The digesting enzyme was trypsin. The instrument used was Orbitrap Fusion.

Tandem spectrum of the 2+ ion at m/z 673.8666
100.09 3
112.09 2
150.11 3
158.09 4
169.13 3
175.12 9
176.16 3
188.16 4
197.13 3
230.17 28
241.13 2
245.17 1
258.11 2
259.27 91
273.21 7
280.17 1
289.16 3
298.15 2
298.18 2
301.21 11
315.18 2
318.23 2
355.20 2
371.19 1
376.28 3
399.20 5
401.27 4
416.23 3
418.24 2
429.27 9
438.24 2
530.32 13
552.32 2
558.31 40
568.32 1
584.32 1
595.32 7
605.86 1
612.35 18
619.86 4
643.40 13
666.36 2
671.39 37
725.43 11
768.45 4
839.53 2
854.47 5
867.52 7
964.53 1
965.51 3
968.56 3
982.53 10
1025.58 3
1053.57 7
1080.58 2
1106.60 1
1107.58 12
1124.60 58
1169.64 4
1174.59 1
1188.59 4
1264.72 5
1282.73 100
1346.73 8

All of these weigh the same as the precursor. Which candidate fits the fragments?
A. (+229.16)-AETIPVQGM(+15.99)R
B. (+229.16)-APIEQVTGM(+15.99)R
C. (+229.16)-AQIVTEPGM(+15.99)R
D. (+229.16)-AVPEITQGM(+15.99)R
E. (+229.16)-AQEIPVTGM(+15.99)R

(+229.16)-AQEIPVTGM(+15.99)R, candidate E. How many b and y ions match? 4 for A, 6 for B, 5 for C, 4 for D and 9 for E.

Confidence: 0.99
Fragment matches: 112.09 (immonium R-NH3), 158.09 (y1-NH3), 175.12 (y1), 230.17 (tag ion), 273.21 (a1), 280.17 (PVT-H2O internal), 298.18 (PVT internal), 301.21 (b1), 315.18 (y3-CH4SO), 355.20 (PVTG internal), 371.19 (QEI internal), 401.27 (a2), 429.27 (b2), 530.32 (a3), 558.31 (b3), 612.35 (y6-CH4SO), 643.40 (a4), 671.39 (b4), 725.43 (y7-CH4SO), 768.45 (b5), 839.53 (a6), 854.47 (y8-CH4SO), 867.52 (b6), 968.56 (b7), 982.53 (y9-CH4SO), 1025.58 (b8), 1346.73 (precursor)